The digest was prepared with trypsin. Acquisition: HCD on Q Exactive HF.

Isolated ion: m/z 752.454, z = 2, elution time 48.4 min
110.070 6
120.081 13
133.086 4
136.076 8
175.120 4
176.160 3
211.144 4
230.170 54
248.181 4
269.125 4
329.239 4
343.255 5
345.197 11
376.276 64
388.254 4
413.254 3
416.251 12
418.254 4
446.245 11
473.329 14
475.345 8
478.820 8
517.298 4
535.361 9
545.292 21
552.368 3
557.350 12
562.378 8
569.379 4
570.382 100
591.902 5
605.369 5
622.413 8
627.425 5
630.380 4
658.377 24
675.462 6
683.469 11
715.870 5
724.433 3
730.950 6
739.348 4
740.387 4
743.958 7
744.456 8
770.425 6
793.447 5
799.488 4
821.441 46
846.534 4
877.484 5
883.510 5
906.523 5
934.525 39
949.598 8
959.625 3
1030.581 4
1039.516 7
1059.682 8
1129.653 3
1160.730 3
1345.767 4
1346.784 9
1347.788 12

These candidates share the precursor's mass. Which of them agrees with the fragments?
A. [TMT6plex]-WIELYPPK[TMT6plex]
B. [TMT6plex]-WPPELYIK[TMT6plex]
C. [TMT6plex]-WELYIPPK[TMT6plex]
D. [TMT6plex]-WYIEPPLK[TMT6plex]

Which one? C, [TMT6plex]-WELYIPPK[TMT6plex]. Looking at matched b and y ions, we get 7 for A, 2 for B, 10 for C and 4 for D.

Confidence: 99%
Interpreted peaks: 570.382: y3 | 376.276: y1 | 230.170: tag ion | 821.441: b4 | 934.525: b5 | 658.377: b3 | 545.292: b2 | 473.329: y2 | 416.251: b1 | 683.469: y4 | 136.076: Y immonium | 793.447: a4 | 846.534: y5 | 388.254: a1 | 630.380: a3 | 211.144: internal IP | 517.298: a2 | 552.368: y3-H2O